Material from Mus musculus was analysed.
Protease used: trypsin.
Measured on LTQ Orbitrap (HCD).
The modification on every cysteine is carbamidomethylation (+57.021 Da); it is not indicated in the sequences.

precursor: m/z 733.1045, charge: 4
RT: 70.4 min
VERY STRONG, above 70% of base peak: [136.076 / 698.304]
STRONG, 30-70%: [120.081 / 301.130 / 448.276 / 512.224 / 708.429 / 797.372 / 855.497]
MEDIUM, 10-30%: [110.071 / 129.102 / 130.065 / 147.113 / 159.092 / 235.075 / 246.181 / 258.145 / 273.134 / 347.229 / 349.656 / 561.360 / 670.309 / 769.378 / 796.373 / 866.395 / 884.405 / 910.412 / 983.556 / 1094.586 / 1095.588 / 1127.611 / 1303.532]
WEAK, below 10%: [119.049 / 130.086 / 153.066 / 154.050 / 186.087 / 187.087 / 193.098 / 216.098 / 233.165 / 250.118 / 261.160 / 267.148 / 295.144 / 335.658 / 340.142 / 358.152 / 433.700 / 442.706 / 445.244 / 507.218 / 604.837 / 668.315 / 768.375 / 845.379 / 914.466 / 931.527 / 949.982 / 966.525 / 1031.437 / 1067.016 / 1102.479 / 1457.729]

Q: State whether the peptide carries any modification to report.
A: Yes, the peptide carries oxidation on M9.

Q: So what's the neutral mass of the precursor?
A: In daltons, 2928.389, from (m/z − 1.00728) × 4.

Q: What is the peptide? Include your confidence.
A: HYGPGWVSM(ox)ANAGKDTNGSQFFITTVK
Confidence: 0.99

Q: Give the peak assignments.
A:
m/z 147.113: y1
m/z 246.181: y2
m/z 347.229: y3
m/z 448.276: y4
m/z 561.360: y5
m/z 708.429: y6
m/z 855.497: y7
m/z 983.556: y8
m/z 1127.611: y10
m/z 1457.729: y13
m/z 914.466: y17²⁺
m/z 949.982: y18²⁺
m/z 1067.016: y20²⁺
m/z 301.130: b2
m/z 358.152: b3
m/z 512.224: b5
m/z 698.304: b6
m/z 349.656: b6²⁺
m/z 797.372: b7
m/z 884.405: b8
m/z 442.706: b8²⁺
m/z 1031.437: b9
m/z 1102.479: b10
m/z 129.102: y1-H2O
m/z 130.086: y1-NH3
m/z 966.525: y8-NH3
m/z 340.142: b3-H2O
m/z 866.395: b8-H2O
m/z 433.700: b8-H2O²⁺
m/z 507.218: b9-H2O²⁺
m/z 273.134: a2
m/z 670.309: a6
m/z 769.378: a7
m/z 186.087: AN internal
m/z 216.098: TN internal
m/z 233.165: FI-CO internal
m/z 235.075: SM(ox) internal
m/z 261.160: FI internal
m/z 267.148: FF-CO internal
m/z 295.144: FF internal
m/z 110.071: immonium H
m/z 120.081: immonium F
m/z 136.076: immonium Y
m/z 159.092: immonium W

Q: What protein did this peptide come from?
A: Peptidyl-prolyl cis-trans isomerase B (Ppib, P24369), residues 132 to 158.